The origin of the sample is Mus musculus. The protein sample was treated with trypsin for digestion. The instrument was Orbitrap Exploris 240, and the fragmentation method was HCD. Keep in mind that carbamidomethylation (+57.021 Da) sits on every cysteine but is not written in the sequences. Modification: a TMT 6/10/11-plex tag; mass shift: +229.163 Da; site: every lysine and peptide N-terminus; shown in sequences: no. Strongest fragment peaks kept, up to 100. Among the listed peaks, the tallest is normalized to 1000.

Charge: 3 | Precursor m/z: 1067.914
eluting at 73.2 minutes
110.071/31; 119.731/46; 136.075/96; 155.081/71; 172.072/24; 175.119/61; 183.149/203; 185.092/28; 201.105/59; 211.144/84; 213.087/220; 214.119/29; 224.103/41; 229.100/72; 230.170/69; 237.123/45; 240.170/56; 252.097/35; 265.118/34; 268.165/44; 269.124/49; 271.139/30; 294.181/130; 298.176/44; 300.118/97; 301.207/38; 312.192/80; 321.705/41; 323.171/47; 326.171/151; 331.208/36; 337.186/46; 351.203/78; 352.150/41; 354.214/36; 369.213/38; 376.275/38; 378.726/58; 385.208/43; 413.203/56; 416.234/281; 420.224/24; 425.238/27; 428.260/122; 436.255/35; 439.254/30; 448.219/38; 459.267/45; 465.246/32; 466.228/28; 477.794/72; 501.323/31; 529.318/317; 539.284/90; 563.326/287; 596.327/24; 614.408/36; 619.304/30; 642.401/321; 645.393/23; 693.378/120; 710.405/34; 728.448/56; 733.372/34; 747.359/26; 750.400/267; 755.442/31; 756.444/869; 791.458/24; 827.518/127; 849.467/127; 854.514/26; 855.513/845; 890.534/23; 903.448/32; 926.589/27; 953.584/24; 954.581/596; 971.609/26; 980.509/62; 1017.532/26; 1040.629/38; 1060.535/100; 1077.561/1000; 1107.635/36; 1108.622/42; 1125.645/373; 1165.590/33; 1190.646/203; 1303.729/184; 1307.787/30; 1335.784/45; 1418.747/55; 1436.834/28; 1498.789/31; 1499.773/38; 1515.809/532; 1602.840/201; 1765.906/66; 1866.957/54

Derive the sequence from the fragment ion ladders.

Taking the precursor at m/z 1067.914 with its charge of 3+, we get a neutral mass of 3200.720 Da.

Starting from water plus a proton (19.018), the y series reads from the C-terminus:
y1 175.119: +156.101 = R
y 331.208: +156.089 = a gap consistent with R, or G + V
y 459.267: +128.059 = Q
y 596.327: +137.060 = H
y 693.378: +97.051 = P
y 750.400: +57.022 = G
y 849.467: +99.067 = V
y 980.509: +131.042 = M
y 1077.561: +97.052 = P
y 1190.646: +113.085 = L/I
y 1303.729: +113.083 = L/I
y 1418.747: +115.018 = D
y 1515.809: +97.062 = P
y 1602.840: +87.031 = S
y 1765.906: +163.066 = Y
y 1866.957: +101.051 = T
Final y -> MH+: 1334.77 = a gap, left open

b series, reading in from the N-terminus, initial value a proton (1.007):
b1 301.207: +300.200 = A with the terminal +229.16
b2 416.234: +115.027 = D
b3 529.318: +113.084 = L/I
b4 642.401: +113.083 = L/I
b5 756.444: +114.043 = N
b6 855.513: +99.069 = V
b7 954.581: +99.068 = V
b9 1125.645: +171.064 = a gap consistent with G + N
b11 1335.784: +210.139 = a gap consistent with L/I + P
b12 1436.834: +101.050 = T

Result: ADLLNVV[171.064 Da][210.139 Da]TYSPDLLPMVGPHQ[156.089 Da]R, incomplete where a mass is shown. Each L may be isoleucine.

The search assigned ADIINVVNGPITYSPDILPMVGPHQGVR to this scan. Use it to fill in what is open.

NG accounts for the 171.064 gap (calc. 171.064).
PI accounts for the 210.139 gap (calc. 210.137).
GV accounts for the 156.089 gap (calc. 156.090).
The whole peptide comes to 3200.722 Da, against 3200.720 measured.

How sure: secure
Fragment assignments:
m/z 1077.561: y10
m/z 756.444: b5
m/z 855.513: b6
m/z 954.581: b7
m/z 1515.809: y14
m/z 1125.645: b9
m/z 642.401: b4
m/z 529.318: b3
m/z 416.234: b2
m/z 750.400: y7
m/z 213.087: int. PD
m/z 1190.646: y11
m/z 183.149: int. PI-CO
m/z 1602.840: y15
m/z 1303.729: y12
m/z 326.171: int. PDI
m/z 294.181: int. PIT-H2O
m/z 827.518: a6
m/z 849.467: y8
m/z 693.378: y6
m/z 1060.535: y10-NH3
m/z 300.118: int. SPD
m/z 136.075: Imm-Y
m/z 539.284: y10++
m/z 211.144: int. PI
m/z 312.192: int. PIT
m/z 229.100: int. PM
m/z 155.081: int. GP
m/z 230.170: intact tag
m/z 1765.906: y16
m/z 980.509: y9
m/z 175.119: y1
m/z 201.105: int. PM-CO
m/z 413.203: int. SPDI
m/z 728.448: a5
m/z 1418.747: y13
m/z 1866.957: y17
m/z 269.124: int. NGP
m/z 1335.784: b11
m/z 237.123: int. TY-CO
m/z 459.267: y4
m/z 268.165: int. GPI
m/z 1108.622: b9-NH3
m/z 352.150: int. TYS
m/z 301.207: b1
m/z 369.213: int. GPIT
m/z 614.408: a4
m/z 331.208: y3
m/z 1107.635: b9-H2O
m/z 733.372: y7-NH3
m/z 265.118: int. TY
m/z 1165.590: y22-NH3++
m/z 501.323: a3
m/z 1498.789: y14-NH3
m/z 110.071: Imm-H
m/z 1307.787: a11
m/z 439.254: int. PDIL
m/z 271.139: int. VNG
m/z 619.304: int. PMVGPH
m/z 214.119: int. NV
m/z 1436.834: b12
m/z 185.092: int. SP
m/z 425.238: y8++
m/z 926.589: a7
m/z 172.072: int. NG
m/z 596.327: y5